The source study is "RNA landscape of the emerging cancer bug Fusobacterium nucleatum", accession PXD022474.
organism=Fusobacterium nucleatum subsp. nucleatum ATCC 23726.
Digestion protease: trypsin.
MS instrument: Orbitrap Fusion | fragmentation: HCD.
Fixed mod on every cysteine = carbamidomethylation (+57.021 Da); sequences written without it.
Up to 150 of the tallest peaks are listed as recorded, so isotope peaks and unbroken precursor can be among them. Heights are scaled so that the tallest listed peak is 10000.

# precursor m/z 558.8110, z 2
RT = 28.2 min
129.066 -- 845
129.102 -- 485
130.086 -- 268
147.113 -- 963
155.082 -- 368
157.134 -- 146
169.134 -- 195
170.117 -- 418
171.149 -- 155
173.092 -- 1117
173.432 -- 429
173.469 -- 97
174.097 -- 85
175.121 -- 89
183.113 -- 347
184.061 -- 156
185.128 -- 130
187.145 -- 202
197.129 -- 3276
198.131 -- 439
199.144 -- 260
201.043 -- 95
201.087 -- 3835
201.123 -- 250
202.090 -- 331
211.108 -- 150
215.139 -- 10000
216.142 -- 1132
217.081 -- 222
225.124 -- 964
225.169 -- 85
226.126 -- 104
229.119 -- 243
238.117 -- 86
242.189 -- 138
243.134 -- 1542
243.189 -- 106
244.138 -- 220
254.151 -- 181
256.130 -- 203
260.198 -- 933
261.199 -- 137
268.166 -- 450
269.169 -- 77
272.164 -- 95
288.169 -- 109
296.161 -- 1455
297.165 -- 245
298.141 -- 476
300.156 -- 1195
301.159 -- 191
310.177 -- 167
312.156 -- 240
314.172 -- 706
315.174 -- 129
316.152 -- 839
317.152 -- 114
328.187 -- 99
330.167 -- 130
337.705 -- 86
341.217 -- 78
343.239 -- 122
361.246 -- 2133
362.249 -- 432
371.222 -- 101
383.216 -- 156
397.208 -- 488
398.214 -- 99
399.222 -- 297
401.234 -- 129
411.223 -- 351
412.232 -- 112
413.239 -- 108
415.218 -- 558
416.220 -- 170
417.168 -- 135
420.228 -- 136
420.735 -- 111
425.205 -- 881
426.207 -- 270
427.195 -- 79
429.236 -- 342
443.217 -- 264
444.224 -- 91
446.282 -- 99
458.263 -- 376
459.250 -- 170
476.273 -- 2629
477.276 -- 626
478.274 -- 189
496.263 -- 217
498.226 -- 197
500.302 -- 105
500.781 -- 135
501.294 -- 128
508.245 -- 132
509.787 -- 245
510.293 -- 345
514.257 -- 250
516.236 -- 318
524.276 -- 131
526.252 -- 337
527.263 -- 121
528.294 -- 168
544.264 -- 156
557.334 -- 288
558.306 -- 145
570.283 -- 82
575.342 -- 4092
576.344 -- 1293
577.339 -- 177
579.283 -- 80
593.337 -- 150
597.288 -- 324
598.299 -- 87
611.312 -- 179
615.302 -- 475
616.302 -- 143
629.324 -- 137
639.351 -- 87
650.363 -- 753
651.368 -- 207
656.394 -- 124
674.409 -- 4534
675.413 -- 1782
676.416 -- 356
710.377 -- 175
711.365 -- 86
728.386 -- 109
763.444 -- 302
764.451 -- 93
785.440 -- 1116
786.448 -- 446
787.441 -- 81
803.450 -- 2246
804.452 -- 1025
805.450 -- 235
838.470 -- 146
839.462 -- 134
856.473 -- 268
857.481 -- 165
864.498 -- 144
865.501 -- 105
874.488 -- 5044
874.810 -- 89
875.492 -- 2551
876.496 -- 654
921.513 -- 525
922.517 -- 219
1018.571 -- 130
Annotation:
147.113  y1 +K
260.198  y2 +L
361.246  y3 +T
476.273  y4 +D
575.342  y5 +V
674.409  y6 +V
337.705  y6²⁺
803.450  y7 +E
874.488  y8 +A
243.134  b2 +EI
314.172  b3 +A
443.217  b4 +E
129.102  y1-H2O
130.086  y1-NH3
242.189  y2-H2O
343.239  y3-H2O
458.263  y4-H2O
459.250  y4-NH3
656.394  y6-H2O
785.440  y7-H2O
856.473  y8-H2O
429.236  y8-NH3²⁺
225.124  b2-H2O
296.161  b3-H2O
425.205  b4-H2O
524.276  b5-H2O
215.139  a2
415.218  a4
157.134  int IA-CO
171.149  int VV-CO
173.092  int AE-CO
185.128  int IA
199.144  int VV
201.087  int AE
201.123  int EV-CO
211.108  int EV-H2O
217.081  int DT
229.119  int EV
298.141  int VDT-H2O
300.156  int AEV
310.177  int EVV-H2O
312.156  int DTL-H2O
316.152  int VDT
328.187  int EVV
330.167  int DTL
399.222  int AEVV
413.239  int IAEV
174.097  int AE-CO+i
202.090  int AE+i
216.142  a2+i
226.126  b2-H2O+i
244.138  b2+i
261.199  y2+i
297.165  b3-H2O+i
301.159  int AEV+i
315.174  b3+i
317.152  int VDT+i
362.249  y3+i
416.220  a4+i
426.207  b4-H2O+i
444.224  b4+i
477.276  y4+i
576.344  y5+i
675.413  y6+i
676.416  y6+2i
786.448  y7-H2O+i
804.452  y7+i
805.450  y7+2i
857.481  y8-H2O+i
875.492  y8+i
876.496  y8+2i
Rank 1: EIAEVVDTLK [99%]
Mass error: +0.0 ppm; Intensity explained: 77%; Cleavages seen: 8 of 9; From protein: DegT/DnrJ/EryC1/StrS aminotransferase family protein (HMPREF0397_1958, D5RFH3); Location: 23-32; Measured neutral mass: 1115.607 Da